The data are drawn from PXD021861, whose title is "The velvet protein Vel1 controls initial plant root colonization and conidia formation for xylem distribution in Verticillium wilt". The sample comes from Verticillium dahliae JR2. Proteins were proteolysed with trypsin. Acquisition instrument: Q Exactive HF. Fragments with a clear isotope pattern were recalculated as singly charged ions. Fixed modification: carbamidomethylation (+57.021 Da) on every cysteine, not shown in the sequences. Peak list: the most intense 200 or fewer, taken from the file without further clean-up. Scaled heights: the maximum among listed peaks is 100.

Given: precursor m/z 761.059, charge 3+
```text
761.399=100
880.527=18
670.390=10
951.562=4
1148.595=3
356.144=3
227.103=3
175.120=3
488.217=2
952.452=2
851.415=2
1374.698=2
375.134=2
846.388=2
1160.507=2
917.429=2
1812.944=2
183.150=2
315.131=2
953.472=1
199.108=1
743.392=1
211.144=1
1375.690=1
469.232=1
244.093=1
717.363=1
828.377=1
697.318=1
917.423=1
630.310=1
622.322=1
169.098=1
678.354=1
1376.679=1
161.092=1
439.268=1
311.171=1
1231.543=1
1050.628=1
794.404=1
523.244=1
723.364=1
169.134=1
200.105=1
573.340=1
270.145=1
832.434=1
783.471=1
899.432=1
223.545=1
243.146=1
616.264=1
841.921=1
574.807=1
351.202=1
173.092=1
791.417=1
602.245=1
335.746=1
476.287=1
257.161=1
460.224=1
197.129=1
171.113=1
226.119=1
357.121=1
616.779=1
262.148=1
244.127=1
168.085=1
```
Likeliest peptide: TPATSTASEAQDAVAPLPPTTVR
Est. probability: 0.99
Could also be: none close
Mods: none | Cleavages seen: 14 of 22 | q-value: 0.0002 | Measured neutral mass: 2280.155 Da | Residues whose order the peaks leave open: T1-P2, T4-A7, S8-E9, Q11-D12, T20-V22
Ion assignments: 169.098: internal PA, 171.113: a2, 173.092: internal AT, 175.120: y1, 183.150: internal PL-CO, 199.108: b2, 200.105: internal AQ, 211.144: internal PL, 244.093: internal QD, 257.161: y2-NH3, 270.145: b3, 315.131: internal AQD, 476.287: y4, 573.340: y5, 630.310: b7, 670.390: y6, 783.471: y7, 828.377: b9-H2O, 846.388: b9, 880.527: y8, 917.423: b10, 951.562: y9, 1050.628: y10, 1160.507: b12, 1231.543: b13